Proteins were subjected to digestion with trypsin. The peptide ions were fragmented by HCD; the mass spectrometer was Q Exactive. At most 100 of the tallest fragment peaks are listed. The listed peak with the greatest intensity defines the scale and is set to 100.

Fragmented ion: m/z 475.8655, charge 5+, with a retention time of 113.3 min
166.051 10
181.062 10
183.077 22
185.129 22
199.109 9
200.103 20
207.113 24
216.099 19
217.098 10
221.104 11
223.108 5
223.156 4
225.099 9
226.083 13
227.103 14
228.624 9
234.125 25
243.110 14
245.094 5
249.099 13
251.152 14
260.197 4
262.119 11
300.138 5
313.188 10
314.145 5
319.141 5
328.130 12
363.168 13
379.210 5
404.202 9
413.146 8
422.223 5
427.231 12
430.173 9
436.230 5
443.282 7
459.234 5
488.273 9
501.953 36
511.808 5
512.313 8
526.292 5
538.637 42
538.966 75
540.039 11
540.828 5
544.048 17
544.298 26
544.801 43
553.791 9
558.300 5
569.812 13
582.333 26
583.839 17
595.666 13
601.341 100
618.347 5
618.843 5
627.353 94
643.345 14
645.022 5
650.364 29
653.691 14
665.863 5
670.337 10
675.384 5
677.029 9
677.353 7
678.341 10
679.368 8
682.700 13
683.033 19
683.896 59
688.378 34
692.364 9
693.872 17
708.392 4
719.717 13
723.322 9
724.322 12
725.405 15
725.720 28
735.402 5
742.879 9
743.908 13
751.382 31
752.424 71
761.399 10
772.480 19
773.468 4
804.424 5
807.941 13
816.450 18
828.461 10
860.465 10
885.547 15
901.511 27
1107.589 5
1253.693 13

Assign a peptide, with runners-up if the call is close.
IAQNFGLQHLSSGHLLRENLK, near certain, 99%

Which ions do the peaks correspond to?
185.129 = b2, 200.103 = internal-AQ, 223.156 = internal-HL-CO, 234.125 = internal-NF-CO, 243.110 = internal-QN, 251.152 = internal-HL, 260.197 = y2, 262.119 = internal-NF, 313.188 = b3, 314.145 = internal-AQN, 319.141 = internal-NFG, 379.210 = internal-LQH, 427.231 = b4, 436.230 = internal-GLQH, 443.282 = y7++, 501.953 = y13+++, 511.808 = y8++, 582.333 = y15+++, 583.839 = y10++, 601.341 = y16+++, 618.347 = y11-H2O++, 618.843 = y11-NH3++, 627.353 = y11++, 650.364 = y17+++, 675.384 = y12-NH3++, 677.353 = b13++, 683.896 = y12++, 688.378 = y18+++, 743.908 = y13-NH3++, 752.424 = y13++, 772.480 = y6, 807.941 = y14-NH3++, 816.450 = y14++, 885.547 = y7, 901.511 = y16++, 1253.693 = y11

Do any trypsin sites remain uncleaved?
n = 1; after R17.

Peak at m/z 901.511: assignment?
The ion y16++ gives the peak at m/z 901.511; it corresponds to the last 16 residues (GLQHLSSGHLLRENLK), charge 2+.

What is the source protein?
Adenylate kinase 4, mitochondrial (Ak4, Q9WUR9), residues 25 to 45.

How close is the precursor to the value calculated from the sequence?
m/z (calc) = 475.8647; error = +1.7 ppm.